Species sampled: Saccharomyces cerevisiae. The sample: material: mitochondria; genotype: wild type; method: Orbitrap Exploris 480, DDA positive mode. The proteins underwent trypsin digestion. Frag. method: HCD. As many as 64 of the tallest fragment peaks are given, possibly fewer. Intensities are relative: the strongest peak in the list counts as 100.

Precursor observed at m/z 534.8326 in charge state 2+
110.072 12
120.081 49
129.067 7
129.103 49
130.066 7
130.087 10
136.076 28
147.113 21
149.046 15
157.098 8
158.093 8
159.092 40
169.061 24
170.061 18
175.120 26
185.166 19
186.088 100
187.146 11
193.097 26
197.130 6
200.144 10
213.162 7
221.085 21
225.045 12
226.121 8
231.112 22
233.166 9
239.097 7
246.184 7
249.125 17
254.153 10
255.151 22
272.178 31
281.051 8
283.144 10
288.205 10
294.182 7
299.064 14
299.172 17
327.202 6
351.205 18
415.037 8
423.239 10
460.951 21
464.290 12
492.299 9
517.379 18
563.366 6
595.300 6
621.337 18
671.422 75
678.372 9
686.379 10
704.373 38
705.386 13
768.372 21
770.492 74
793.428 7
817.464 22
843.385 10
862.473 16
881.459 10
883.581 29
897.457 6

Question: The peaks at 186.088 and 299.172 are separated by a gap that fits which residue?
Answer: For a gap of 113.084, the match is leucine or isoleucine (L/I), with residue mass 113.084.

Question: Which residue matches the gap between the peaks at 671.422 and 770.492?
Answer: Observed difference: 99.070. Matching residue: valine (V). Residue mass: 99.068.

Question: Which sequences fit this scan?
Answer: GQIVGLNVLR
Reliability: 99%

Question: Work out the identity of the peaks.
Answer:
158.09	a2
169.06	b2-NH3
175.12	y1
186.09	b2
288.21	y2
299.17	b3
327.20	LNV internal
671.42	y6
770.49	y7
883.58	y8

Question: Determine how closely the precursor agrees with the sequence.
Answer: Calculated m/z: 534.8298; error: +5.2 ppm.

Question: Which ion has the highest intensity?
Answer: The peak at m/z 186.088 is b2: the first 2 residues (GQ), charge 1+.

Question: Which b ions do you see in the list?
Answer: b2 and b3.